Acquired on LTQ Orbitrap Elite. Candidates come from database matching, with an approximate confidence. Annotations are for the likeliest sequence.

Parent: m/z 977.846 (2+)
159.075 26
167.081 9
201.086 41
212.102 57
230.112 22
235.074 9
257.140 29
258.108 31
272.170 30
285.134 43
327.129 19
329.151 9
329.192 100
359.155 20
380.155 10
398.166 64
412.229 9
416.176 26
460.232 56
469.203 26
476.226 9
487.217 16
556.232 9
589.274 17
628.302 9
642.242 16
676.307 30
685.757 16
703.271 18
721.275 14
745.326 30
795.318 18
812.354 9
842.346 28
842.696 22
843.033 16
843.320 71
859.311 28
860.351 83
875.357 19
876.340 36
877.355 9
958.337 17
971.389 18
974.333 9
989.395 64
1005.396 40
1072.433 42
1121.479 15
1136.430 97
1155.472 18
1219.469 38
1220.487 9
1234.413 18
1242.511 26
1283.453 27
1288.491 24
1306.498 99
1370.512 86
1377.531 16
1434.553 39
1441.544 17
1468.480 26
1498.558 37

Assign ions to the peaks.
272.170 -> y2; 329.192 -> y3; 460.232 -> y4; 589.274 -> y5; 676.307 -> y6; 958.337 -> y8; 1234.413 -> y10; 1468.480 -> y12; 159.075 -> b2; 230.112 -> b3; 359.155 -> b4; 416.176 -> b5; 487.217 -> b6; 721.275 -> b8; 745.326 -> y7-H3PO4; 860.351 -> y8-H3PO4; 989.395 -> y9-H3PO4; 1136.430 -> y10-H3PO4; 1283.453 -> y11-H3PO4; 642.242 -> y11-H3PO4++; 1370.512 -> y12-H3PO4; 685.757 -> y12-H3PO4++; 1441.544 -> y13-H3PO4; 1498.558 -> y14-H3PO4; 212.102 -> b3-H2O; 398.166 -> b5-H2O; 469.203 -> b6-H2O; 556.232 -> b7-H2O; 703.271 -> b8-H2O; 201.086 -> internal AE; 235.074 -> internal SM(+15.99); 258.108 -> internal AEG

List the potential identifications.
ASAEGASM(+15.99)M(+15.99)EDS(+79.97)SEMGPR, highly likely, 85% / ASAEGASM(+15.99)M(+15.99)EDSS(+79.97)EMGPR, less likely, 15%

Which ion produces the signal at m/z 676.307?
The peak at m/z 676.307 is the ion y6, which here means the last 6 residues (SEMGPR), charge 1+.

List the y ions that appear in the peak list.
y2, y3, y4, y5, y6, y8, y10 and y12.

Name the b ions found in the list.
b2, b3, b4, b5, b6 and b8.